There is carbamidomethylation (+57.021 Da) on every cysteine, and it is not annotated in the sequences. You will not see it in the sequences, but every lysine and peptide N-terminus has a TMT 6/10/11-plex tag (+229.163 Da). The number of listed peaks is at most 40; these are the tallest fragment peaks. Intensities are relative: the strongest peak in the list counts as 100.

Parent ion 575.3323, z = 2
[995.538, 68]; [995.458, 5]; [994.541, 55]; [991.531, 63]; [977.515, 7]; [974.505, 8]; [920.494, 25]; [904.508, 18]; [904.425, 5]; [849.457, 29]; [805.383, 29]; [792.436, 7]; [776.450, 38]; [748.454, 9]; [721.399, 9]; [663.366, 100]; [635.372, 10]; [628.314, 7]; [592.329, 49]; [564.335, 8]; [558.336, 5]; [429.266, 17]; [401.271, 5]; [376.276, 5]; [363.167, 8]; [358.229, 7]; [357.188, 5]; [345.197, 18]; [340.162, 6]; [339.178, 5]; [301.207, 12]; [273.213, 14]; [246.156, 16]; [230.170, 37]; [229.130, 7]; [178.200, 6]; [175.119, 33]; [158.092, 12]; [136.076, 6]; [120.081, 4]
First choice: AGAYAIQAR 0.99
PTMs: only the fixed ones
Error: -0.4 ppm
Explained intensity: 59%
Backbone bonds with an ion: 8 of 8
Source protein: Uncharacterized protein (1810009N02Rik, Q9D927)
Location: 172-180
Neutral mass: 1148.650 Da
Fragment ions: 136.08 = Imm-Y, 158.09 = y1-NH3, 175.12 = y1, 229.13 = y2-NH3, 230.17 = intact tag, 246.16 = y2, 273.21 = a1, 301.21 = b1, 357.19 = y3-NH3, 358.23 = b2, 363.17 = int GAYA, 401.27 = a3, 429.27 = b3, 558.34 = y5, 564.34 = a4, 592.33 = b4, 635.37 = a5, 663.37 = b5, 721.40 = y6, 748.45 = a6, 776.45 = b6, 792.44 = y7, 849.46 = y8, 904.51 = b7

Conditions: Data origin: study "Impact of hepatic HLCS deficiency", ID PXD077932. The biological source of the sample is Mus musculus. Sample conditions: run type: fraction series; material: liver; genotype: Hlcs floxed; time: 24 h fasted; tmt mix: eGFP-injected control and iCre-injected Hlcs liver knockout; fraction: 15. Enzyme: trypsin. MS/MS on Orbitrap Fusion Lumos, fragmentation by HCD.